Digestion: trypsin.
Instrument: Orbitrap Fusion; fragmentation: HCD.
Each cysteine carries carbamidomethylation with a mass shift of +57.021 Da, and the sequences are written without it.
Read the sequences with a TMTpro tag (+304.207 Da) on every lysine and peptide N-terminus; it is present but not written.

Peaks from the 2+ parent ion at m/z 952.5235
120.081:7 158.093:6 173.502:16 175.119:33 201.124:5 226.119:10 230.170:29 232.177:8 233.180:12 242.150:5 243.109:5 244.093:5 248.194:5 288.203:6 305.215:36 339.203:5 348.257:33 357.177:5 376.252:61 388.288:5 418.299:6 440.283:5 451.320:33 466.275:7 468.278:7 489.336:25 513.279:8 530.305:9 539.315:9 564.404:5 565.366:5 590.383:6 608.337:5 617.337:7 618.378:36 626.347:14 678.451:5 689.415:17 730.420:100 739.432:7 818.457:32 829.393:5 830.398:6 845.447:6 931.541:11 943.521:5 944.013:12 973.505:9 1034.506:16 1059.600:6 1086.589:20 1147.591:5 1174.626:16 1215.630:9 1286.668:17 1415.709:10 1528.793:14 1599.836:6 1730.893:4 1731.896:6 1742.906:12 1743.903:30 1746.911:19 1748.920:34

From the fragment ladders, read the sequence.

A neutral mass of 1903.032 Da follows from the precursor at m/z 952.5235 with charge 2+.

Take water plus a proton (19.018) as the start and read the y series from the C-terminus:
y1 175.119: +156.101 = R
y2 288.203: +113.084 = L/I
y4 530.305: +242.102 = a mass that would fit N + Q
y5 617.337: +87.032 = S
y6 730.420: +113.083 = L/I
y7 845.447: +115.027 = D
y8 973.505: +128.058 = Q
y9 1086.589: +113.084 = L/I
y10 1215.630: +129.041 = E
y11 1286.668: +71.038 = A
y12 1415.709: +129.041 = E
y13 1528.793: +113.084 = L/I
The last y ion falls 375.25 short of MH+, which corresponds to A with the terminal +304.21

The b ions, taken from the N-terminus, build up from a proton (1.007):
b1 376.252: +375.245 = A with the terminal +304.21
b2 489.336: +113.084 = L/I
b3 618.378: +129.042 = E
b4 689.415: +71.037 = A
b5 818.457: +129.042 = E
b6 931.541: +113.084 = L/I
b7 1059.600: +128.059 = Q
b8 1174.626: +115.026 = D

That gives ALEAELQDLS[242.102]LR; these steps do not settle the rest. L is written for L/I.

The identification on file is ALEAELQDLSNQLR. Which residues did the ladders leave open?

Gap 242.102 -> NQ (242.102)
Whole peptide: calculated 1903.034 Da, measured 1903.032.

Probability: 0.99
Ions assigned:
  158.09 y1-NH3
  175.12 y1
  201.12 internal-LS
  242.15 internal-LQ
  243.11 internal-NQ
  244.09 internal-QD
  288.20 y2
  305.22 tag ion
  348.26 a1
  357.18 internal-LQD
  376.25 b1
  489.34 b2
  513.28 y4-NH3
  530.31 y4
  590.38 a3
  617.34 y5
  618.38 b3
  689.42 b4
  730.42 y6
  818.46 b5
  845.45 y7
  931.54 b6
  943.52 prec-H2O²⁺
  944.01 prec-NH3²⁺
  973.51 y8
  1059.60 b7
  1086.59 y9
  1174.63 b8
  1215.63 y10
  1286.67 y11
  1415.71 y12
  1528.79 y13